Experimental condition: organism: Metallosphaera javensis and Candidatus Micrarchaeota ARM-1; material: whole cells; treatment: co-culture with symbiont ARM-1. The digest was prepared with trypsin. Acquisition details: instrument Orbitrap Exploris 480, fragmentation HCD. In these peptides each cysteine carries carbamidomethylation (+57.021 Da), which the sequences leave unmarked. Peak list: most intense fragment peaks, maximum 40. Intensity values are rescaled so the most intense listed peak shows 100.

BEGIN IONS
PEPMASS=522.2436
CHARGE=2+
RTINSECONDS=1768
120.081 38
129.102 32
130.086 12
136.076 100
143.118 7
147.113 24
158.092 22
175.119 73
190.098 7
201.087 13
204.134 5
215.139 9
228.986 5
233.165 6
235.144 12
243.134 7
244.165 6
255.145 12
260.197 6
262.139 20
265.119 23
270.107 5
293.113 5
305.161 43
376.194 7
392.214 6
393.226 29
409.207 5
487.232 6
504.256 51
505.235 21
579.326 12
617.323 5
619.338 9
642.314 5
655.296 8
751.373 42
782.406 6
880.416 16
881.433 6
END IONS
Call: YEGDQYLR
Probability: 95%
Mass error: +0.6 ppm | Matched intensity: 41% | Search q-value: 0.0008 | Neutral mass: 1042.473 Da
Fragment assignments: 175.119 y1 +R; 579.326 y4 +QYL; 751.373 y6 +GD; 376.194 y6^2+; 880.416 y7 +E; 293.113 b2 +YE; 158.092 y1-NH3; 265.119 a2; 136.076 immonium Y